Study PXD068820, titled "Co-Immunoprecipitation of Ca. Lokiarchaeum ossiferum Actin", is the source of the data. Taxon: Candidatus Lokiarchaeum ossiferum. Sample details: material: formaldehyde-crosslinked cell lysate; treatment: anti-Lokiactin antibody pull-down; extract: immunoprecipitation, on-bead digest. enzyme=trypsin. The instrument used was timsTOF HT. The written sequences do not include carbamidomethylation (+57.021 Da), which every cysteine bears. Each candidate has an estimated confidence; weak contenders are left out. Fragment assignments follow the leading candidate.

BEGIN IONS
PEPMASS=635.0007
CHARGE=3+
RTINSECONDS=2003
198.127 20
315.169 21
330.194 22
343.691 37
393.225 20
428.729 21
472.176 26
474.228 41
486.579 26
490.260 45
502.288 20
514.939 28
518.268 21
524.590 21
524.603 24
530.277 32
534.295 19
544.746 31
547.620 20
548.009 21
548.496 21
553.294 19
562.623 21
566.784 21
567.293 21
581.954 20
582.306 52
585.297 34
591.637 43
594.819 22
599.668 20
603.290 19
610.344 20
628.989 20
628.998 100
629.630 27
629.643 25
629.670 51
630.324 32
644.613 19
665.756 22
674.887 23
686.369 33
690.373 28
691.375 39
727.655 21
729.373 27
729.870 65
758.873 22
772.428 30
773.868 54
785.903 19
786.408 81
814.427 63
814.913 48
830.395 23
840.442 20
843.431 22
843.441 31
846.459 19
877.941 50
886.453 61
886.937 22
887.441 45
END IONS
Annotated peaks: 393.225 [b4] | 530.277 [b5] | 686.369 [b7] | 343.691 [b7(2+)] | 474.228 [b9(2+)] | 566.784 [b11(2+)] | 729.373 [b14(2+)] | 785.903 [b15(2+)] | 814.427 [b16(2+)] | 886.453 [b18(2+)] | 315.169 [y4-18] | 846.459 [y17-17(2+)] | 877.941 [b18-17(2+)] | 502.288 [a5] | 628.998 [p-18(3+)] | 553.294 [PVEIGG internal]
Putative peptide: GHVVHGVCTGKPVEIGGSL (0.99)
Modifications: only the fixed ones
Elemental formula: C82H135N25O25S
Calculated monoisotopic mass: 1901.9782 Da
Error: +1.1 ppm
Matched intensity: 29%
Bond coverage: 9 of 18
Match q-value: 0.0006
Protein match: Glutamate dehydrogenase (NEF87_004432, A0ABY6HZ48)
Position in protein: 166-184
Taxon: Candidatus Lokiarchaeum
Precursor neutral mass: 1901.980 Da